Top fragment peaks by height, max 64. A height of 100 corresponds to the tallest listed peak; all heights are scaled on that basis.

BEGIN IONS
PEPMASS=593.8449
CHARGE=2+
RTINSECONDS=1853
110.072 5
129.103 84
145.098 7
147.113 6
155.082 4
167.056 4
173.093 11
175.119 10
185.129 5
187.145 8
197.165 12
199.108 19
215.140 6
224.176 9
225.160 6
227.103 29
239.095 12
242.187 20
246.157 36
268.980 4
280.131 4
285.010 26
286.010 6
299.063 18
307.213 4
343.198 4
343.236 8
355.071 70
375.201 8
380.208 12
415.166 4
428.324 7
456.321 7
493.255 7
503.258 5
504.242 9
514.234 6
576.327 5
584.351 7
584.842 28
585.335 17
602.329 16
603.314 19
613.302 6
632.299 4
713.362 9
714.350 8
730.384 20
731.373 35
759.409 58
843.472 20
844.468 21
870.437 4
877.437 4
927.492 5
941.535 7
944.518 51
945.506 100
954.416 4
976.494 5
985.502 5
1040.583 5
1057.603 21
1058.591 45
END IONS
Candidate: KLTIQVQ(deam)EAR - likely; KLTIQ(deam)VQEAR - long shot
These differ only in where the modification sits.
Protein match: Intraflagellar transport protein 70B (IFT70B, Q8N4P2) | Organism: Homo sapiens | Observed mass: 1185.675 Da
Fragment annotation (top candidate):
* 175.12 = y1 +R
* 246.16 = y2 +A
* 375.20 = y3 +E
* 504.24 = y4 +Q(deam)
* 603.31 = y5 +V
* 731.37 = y6 +Q
* 945.51 = y8 +TI
* 1058.59 = y9 +L
* 242.19 = b2 +KL
* 343.24 = b3 +T
* 456.32 = b4 +I
* 941.54 = b8
* 713.36 = y6-H2O
* 714.35 = y6-NH3
* 927.49 = y8-H2O
* 1040.58 = y9-H2O
* 224.18 = b2-H2O
* 225.16 = b2-NH3
* 428.32 = a4
* 584.84 = precursor-H2O(2+)
* 585.34 = precursor-NH3(2+)
* 187.15 = int(LT-CO)
* 215.14 = int(LT)
* 343.20 = int(TIQ)

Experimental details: The sample was prepared from Homo sapiens. Protein digestion was performed with trypsin. Fragmentation used: HCD.